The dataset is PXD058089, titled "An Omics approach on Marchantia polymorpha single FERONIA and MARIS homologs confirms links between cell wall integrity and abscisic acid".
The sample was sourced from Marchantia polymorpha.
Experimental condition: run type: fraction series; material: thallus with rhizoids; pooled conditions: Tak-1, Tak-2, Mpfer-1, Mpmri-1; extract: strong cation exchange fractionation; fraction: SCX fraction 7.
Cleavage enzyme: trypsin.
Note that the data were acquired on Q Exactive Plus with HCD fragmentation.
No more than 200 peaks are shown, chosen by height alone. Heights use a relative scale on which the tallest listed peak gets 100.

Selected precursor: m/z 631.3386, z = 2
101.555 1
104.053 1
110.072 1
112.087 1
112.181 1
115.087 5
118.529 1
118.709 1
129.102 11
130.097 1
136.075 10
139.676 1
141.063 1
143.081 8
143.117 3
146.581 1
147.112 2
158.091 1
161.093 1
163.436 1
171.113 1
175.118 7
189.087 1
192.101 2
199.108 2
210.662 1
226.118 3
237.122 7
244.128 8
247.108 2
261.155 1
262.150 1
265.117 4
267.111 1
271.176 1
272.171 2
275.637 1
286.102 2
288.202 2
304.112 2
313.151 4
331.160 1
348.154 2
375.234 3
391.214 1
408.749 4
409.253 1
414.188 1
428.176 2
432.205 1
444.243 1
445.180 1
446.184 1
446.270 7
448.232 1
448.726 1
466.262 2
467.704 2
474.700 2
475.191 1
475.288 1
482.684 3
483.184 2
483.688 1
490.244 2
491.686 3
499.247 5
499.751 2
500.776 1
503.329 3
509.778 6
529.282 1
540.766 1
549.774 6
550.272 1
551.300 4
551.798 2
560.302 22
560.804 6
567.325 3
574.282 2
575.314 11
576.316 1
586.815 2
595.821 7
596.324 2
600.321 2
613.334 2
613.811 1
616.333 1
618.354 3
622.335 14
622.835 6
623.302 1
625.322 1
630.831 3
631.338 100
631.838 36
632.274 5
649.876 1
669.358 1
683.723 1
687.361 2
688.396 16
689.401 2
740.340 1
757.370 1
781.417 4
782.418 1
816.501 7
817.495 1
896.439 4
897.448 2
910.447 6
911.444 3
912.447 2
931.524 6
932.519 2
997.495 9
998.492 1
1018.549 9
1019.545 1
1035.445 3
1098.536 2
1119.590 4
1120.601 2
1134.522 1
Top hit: AATSDKLEASLR
Est. probability: 0.99
Calculated monoisotopic mass: 1260.6674 Da
Error: -3.7 ppm
Share of listed intensity explained: 65%
Bond coverage: 11 of 11
Source protein: Dolichyl-diphosphooligosaccharide--protein glycosyltransferase subunit 1 (AXG93_4476s1080, A0A176W6K3)
Protein positions: 495-506
Order not shown by the fragments: none
Labelled peaks: 175.118 [y1 +R]; 288.202 [y2 +L]; 375.234 [y3 +S]; 446.270 [y4 +A]; 575.314 [y5 +E]; 688.396 [y6 +L]; 408.749 [y7++ +K]; 931.524 [y8 +D]; 466.262 [y8++]; 1018.549 [y9 +S]; 509.778 [y9++]; 1119.590 [y10 +T]; 560.302 [y10++]; 595.821 [y11++ +A]; 143.081 [b2 +AA]; 244.128 [b3 +T]; 331.160 [b4 +S]; 446.184 [b5 +D]; 574.282 [b6 +K]; 687.361 [b7 +L]; 158.091 [y1-NH3]; 271.176 [y2-NH3]; 500.776 [y9-H2O++]; 551.300 [y10-H2O++]; 586.815 [y11-H2O++]; 226.118 [b3-H2O]; 313.151 [b4-H2O]; 428.176 [b5-H2O]; 669.358 [b7-H2O]; 115.087 [a2]; 622.335 [parent-H2O++]; 631.338 [parent++]; 161.093 [int TS-CO]; 189.087 [int TS]; 286.102 [int TSD-H2O]; 304.112 [int TSD]; 432.205 [int TSDK]; 444.243 [int SDKL]; 112.087 [Imm-R-NH3]; 409.253 [y7++ isotope]; 551.798 [y10-H2O++ isotope]; 560.804 [y10++ isotope]; 576.316 [y5 isotope]; 596.324 [y11++ isotope]; 622.835 [parent-H2O++ isotope]; 631.838 [parent++ isotope]; 689.401 [y6 isotope]; 1019.545 [y9 isotope]; 1120.601 [y10 isotope]
Probably mixed in: YTTDYDKLSR [z=2] - 262.150 [y2]; 265.117 [b2]; 503.329 [y4]; 618.354 [y5]; 781.417 [y6]; 896.439 [y7]; 997.495 [y8]; 1098.536 [y9]